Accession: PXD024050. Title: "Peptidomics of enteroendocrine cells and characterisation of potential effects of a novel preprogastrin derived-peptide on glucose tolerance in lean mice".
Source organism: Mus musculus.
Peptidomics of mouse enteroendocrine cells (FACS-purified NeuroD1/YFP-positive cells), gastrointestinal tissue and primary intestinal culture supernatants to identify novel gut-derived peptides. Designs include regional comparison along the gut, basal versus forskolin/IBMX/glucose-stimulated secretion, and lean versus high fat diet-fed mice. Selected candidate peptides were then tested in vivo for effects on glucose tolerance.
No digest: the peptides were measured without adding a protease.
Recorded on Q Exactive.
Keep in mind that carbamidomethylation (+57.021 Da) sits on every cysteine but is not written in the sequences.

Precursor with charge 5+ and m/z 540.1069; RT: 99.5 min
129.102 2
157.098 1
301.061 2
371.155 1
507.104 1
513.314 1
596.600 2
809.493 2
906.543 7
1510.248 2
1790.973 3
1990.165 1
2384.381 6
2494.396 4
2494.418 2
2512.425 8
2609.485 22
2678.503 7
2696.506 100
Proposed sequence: SPEHQKAQQRKESKKPPAKLQPR (90%)
Mods: none
Formula: C116H198N40O34
Calculated monoisotopic mass: 2695.4994 Da
Error: -0.5 ppm
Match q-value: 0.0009
From protein: Appetite-regulating hormone (Ghrl, Q9EQX0)
Taxon: Mus musculus
Neutral mass: 2695.498 Da
Residues whose order the peaks leave open: E3-K6, A7-K15, P17-K19, L20-R23
What each peak is:
ion	m/z
y4	513.314
y7 +PAK	809.493
y8 +P	906.543
y17	1990.165
y21	2512.425
y22 +P	2609.485
b15	1790.973
y21-H2O	2494.418
a2	157.098
prec	2696.506